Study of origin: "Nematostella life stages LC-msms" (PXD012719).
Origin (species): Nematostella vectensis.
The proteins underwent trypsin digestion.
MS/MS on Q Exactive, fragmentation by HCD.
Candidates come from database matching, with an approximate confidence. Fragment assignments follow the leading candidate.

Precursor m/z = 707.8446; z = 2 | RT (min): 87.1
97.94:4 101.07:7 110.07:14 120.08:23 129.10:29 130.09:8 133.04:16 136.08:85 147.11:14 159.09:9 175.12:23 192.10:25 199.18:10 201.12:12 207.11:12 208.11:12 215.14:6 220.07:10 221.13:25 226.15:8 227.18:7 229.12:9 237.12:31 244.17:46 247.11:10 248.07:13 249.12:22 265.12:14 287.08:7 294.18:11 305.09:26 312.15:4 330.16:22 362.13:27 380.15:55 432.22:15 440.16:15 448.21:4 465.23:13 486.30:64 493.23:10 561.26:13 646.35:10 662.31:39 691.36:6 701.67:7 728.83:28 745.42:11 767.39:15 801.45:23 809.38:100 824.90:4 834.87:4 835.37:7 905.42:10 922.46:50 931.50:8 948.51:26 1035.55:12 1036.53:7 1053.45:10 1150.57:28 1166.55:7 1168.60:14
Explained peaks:
m/z 101.07: Imm-Q
m/z 120.08: Imm-F
m/z 136.08: Imm-Y
m/z 175.12: y1
m/z 199.18: internal LL-CO
m/z 201.12: internal DL-CO
m/z 221.13: internal FT-CO
m/z 227.18: internal LL
m/z 229.12: internal DL
m/z 237.12: a2
m/z 247.11: b2-H2O
m/z 249.12: internal FT
m/z 265.12: b2
m/z 312.15: internal TDL-H2O
m/z 330.16: internal TDL
m/z 362.13: b3-H2O
m/z 380.15: b3
m/z 432.22: y3
m/z 465.23: a4
m/z 493.23: b4
m/z 561.26: y4
m/z 662.31: y5
m/z 809.38: y6
m/z 922.46: y7
m/z 1035.55: y8
m/z 1150.57: y9
Best hit: YTDLLFTEQER
Est. probability: 0.99
Modifications: none | Theoretical neutral mass: 1413.6776 Da | Mass error: -2.1 ppm | Share of listed intensity explained: 55% | Cleavages seen: 8 of 10 | Source protein: 116 kDa U5 small nuclear ribonucleoprotein component (NEMVEDRAFT_v1g189775, A7SGZ8) | Protein positions: 168-178 | Species: Nematostella vectensis